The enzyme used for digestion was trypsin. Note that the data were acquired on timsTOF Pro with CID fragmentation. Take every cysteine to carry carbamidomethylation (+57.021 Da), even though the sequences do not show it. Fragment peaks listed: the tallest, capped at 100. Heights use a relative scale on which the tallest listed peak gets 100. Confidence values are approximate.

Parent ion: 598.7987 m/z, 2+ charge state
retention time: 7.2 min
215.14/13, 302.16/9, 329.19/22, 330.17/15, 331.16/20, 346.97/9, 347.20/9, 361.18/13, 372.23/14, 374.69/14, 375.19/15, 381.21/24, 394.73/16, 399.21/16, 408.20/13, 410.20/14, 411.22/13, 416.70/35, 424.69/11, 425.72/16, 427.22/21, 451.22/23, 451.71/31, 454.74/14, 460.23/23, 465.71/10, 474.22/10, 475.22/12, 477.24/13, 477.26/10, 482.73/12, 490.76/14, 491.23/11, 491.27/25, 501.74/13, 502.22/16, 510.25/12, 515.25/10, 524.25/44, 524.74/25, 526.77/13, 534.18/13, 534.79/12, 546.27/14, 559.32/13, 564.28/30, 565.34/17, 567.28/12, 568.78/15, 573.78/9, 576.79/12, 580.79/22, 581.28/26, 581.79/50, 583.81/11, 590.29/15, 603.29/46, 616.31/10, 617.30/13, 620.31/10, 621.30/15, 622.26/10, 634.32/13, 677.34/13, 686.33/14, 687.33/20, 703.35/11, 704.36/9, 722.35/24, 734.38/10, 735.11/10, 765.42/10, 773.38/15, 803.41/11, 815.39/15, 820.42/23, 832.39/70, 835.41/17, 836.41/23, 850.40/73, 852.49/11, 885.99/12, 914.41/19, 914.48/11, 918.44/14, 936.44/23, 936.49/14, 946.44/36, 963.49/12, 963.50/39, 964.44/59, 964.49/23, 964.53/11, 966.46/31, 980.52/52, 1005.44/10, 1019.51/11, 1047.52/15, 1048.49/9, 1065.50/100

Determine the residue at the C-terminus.
That is leucine or isoleucine (L/I).

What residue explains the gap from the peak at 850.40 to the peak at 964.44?
Observed 114.04, residue mass 114.04, matched to asparagine (N).

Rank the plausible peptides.
ESPLHGTQNTI (prob. 99%)

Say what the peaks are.
215.14 (y2-H2O), 330.17 (y3-NH3), 416.70 (b8-H2O^2+), 427.22 (b4), 482.73 (b9^2+), 490.76 (y9^2+), 524.25 (b10-H2O^2+), 524.74 (b10-NH3^2+), 546.27 (b5-H2O), 564.28 (b5), 590.29 (prec-NH3^2+), 603.29 (b6-H2O), 621.30 (b6), 722.35 (b7), 832.39 (b8-H2O), 850.40 (b8), 946.44 (b9-H2O), 963.49 (y9-NH3), 964.44 (b9), 980.52 (y9), 1048.49 (b10-NH3), 1065.50 (b10)

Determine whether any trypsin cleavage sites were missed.
Zero missed sites.

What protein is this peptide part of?
Avidin (AVD, P02701, Gallus gallus), residues 70 to 80.